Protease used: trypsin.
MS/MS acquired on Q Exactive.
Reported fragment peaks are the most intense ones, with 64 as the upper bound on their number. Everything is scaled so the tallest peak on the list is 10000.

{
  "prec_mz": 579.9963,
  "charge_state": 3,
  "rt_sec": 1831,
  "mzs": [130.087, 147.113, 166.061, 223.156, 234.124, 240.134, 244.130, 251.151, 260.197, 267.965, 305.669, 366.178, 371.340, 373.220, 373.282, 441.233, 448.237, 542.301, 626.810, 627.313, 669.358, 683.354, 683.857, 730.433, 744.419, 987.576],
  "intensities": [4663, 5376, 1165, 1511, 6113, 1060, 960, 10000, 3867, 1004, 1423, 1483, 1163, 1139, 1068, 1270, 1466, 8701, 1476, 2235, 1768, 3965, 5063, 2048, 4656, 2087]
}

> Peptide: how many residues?
The peptide is 15 residues long.

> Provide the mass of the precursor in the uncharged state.
Computed: 1736.967 Da. Method: (m/z − 1.00728) × 3.

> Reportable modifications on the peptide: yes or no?
No, nothing to report.

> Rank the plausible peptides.
LHDKTGVEKDEIILK (99%)

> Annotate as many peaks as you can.
251.15: b2 | 542.30: y14+++ | 147.11: y1 | 683.86: b12++ isotope | 130.09: y1-NH3 | 744.42: y13++ | 683.35: b12++ | 260.20: y2 | 627.31: b11++ isotope | 987.58: y8 | 730.43: y6 | 223.16: a2 | 366.18: b3 | 626.81: b11++ | 373.28: y3 | 244.13: int(DK)